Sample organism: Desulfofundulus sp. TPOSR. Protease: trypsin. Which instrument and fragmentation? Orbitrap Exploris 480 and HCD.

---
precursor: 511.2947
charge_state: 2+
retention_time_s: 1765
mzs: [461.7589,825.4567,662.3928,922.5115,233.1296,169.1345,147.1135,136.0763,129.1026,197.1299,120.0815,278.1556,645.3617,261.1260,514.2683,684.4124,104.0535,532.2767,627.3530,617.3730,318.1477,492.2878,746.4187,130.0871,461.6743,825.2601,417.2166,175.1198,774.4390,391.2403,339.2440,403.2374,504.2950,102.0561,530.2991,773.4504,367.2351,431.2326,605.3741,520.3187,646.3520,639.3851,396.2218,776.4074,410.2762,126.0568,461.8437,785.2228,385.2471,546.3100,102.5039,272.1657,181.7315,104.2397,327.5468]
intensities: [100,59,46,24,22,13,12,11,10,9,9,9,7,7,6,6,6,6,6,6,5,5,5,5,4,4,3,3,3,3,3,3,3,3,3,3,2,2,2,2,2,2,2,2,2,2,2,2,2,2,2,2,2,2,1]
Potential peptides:
#1 VPYGLTIMK | near certain
Modified residues: none | Elemental formula: C48H80N10O12S | Theoretical neutral mass: 1020.5678 Da | Order not shown by the fragments: none
Peak annotations:
ion	m/z
imm M	104.0535
y1-H2O	129.1026
y1-NH3	130.0871
imm Y	136.0763
y1	147.1135
a2	169.1345
b2	197.1299
y2-NH3	261.1260
y2	278.1556
int. PYG	318.1477
int. GLTI	385.2471
y3	391.2403
b4	417.2166
int. PYGL	431.2326
y8^2	461.7589
y4	492.2878
b5	530.2991
int. PYGLT	532.2767
y5	605.3741
y6-NH3	645.3617
y6	662.3928
y7	825.4567
y8	922.5115